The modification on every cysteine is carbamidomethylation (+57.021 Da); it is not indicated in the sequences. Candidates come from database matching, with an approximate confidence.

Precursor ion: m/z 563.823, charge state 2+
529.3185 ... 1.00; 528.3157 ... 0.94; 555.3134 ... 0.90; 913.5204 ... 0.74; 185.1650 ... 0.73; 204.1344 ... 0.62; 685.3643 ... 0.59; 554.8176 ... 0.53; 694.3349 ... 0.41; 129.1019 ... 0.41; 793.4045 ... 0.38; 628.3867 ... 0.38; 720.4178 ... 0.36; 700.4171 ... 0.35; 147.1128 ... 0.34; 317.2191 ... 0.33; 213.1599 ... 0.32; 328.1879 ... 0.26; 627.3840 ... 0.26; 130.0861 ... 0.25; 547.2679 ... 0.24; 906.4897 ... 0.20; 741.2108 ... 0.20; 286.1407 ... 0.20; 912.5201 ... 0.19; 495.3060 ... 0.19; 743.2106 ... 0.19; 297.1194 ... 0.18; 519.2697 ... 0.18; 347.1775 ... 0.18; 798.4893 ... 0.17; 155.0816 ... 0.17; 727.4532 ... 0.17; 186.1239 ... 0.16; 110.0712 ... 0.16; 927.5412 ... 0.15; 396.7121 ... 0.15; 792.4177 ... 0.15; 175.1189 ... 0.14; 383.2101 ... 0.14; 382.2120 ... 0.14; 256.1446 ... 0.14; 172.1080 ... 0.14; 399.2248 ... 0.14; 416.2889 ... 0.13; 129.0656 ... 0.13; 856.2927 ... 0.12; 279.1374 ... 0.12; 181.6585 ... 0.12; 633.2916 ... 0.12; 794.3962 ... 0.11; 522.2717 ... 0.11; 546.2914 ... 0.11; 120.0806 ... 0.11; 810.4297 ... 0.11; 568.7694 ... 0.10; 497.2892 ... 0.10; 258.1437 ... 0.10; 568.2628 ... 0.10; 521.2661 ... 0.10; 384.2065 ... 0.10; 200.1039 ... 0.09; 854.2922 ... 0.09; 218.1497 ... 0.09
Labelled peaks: 110.0712 (immonium H) | 120.0806 (immonium F) | 129.1019 (y1-H2O) | 130.0861 (y1-NH3) | 147.1128 (y1) | 172.1080 (a2) | 186.1239 (y2-H2O) | 200.1039 (b2) | 204.1344 (y2) | 297.1194 (b3-NH3) | 317.2191 (y3) | 347.1775 (b6-H2O²⁺) | 384.2065 (int. HFV) | 396.7121 (b7-H2O²⁺) | 416.2889 (y4) | 497.2892 (int. LHFV) | 547.2679 (b5-NH3) | 554.8176 (precursor-H2O²⁺) | 555.3134 (precursor-NH3²⁺) | 694.3349 (b6-NH3) | 700.4171 (y6) | 792.4177 (b7-H2O) | 793.4045 (b7-NH3) | 810.4297 (b7) | 906.4897 (b8-NH3) | 927.5412 (y8)
Leading candidate: QANLHFVIGK
How sure: very high
Theoretical neutral mass: 1125.6295 Da
Explained intensity: 42%
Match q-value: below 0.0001
Protein: Large ribosomal subunit protein uL1 (rplA, P9WHC7)
Position in protein: 168-177
Measured neutral mass: 1125.631 Da
Order taken from the database: Q1-A2, N3-L4, H5-F6
Another precursor seems to contribute: VLDAVVPGVQK [z=2] - 213.1599 (b2) | 328.1879 (b3) | 399.2248 (b4) | 528.3157 (y5) | 627.3840 (y6) | 912.5201 (y9)

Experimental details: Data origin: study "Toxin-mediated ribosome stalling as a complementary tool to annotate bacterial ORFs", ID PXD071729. Species sampled: Mycobacterium tuberculosis H37Rv. Proteolytic enzyme: trypsin. Measured on Orbitrap Eclipse.